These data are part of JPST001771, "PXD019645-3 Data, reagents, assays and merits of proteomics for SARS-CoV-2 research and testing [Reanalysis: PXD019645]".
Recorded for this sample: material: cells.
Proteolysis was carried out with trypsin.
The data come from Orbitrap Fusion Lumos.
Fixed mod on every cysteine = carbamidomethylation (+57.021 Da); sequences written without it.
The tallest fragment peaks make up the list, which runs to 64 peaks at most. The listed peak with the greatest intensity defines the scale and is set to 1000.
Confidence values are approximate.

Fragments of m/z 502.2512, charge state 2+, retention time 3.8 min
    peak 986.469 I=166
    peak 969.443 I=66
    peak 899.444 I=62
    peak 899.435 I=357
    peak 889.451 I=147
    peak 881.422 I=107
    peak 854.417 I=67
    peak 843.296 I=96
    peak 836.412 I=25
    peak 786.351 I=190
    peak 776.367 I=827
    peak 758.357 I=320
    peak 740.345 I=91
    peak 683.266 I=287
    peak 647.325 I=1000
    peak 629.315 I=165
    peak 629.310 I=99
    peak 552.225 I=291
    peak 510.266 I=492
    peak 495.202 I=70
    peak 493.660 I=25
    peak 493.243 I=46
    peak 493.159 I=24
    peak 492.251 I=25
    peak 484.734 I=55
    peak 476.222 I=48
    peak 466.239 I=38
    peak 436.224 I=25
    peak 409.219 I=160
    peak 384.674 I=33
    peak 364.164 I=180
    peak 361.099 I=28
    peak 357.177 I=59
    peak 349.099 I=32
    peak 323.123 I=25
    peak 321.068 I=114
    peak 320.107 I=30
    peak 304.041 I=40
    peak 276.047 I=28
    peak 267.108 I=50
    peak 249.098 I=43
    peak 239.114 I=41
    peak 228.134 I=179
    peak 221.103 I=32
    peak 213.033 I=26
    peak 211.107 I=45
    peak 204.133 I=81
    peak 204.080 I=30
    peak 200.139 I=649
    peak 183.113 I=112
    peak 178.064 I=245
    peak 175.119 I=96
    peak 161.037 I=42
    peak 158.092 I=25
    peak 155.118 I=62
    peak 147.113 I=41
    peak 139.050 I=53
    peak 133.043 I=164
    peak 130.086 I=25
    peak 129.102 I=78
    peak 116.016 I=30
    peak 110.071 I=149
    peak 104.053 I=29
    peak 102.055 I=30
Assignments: 175.119: y1+ +R, 409.219: y3+ +SF, 510.266: y4+ +T, 647.325: y5+ +H, 776.367: y6+ +E, 889.451: y7+ +L, 228.134: b2+ +NL, 357.177: b3+ +E, 158.092: y1-NH3+, 492.251: y4-H2O+, 629.315: y5-H2O+, 758.357: y6-H2O+, 436.224: y7-H2O++, 211.107: b2-NH3+, 476.222: b4-H2O+, 200.139: a2+, 493.243: prec-H2O++, 221.103: internal-HT-H2O, 239.114: internal-HT, 249.098: internal-EH-H2O, 267.108: internal-EH, 102.055: Imm-E, 110.071: Imm-H
Best match: NLEHTSFR, very high, 99%
Modified residues: none | Calculated monoisotopic mass: 1002.4883 Da | Bond coverage: 6 of 7 | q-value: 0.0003 | Precursor neutral mass: 1002.488 Da
Apparently also in the isolation window: CCMGMCGK (2+, m/z 502.17): 147.113: y1+, 204.133: y2+, 321.068: b2+, 364.164: y3+, 495.202: y4+, 552.225: y5+, 683.266: y6+, 843.296: y7+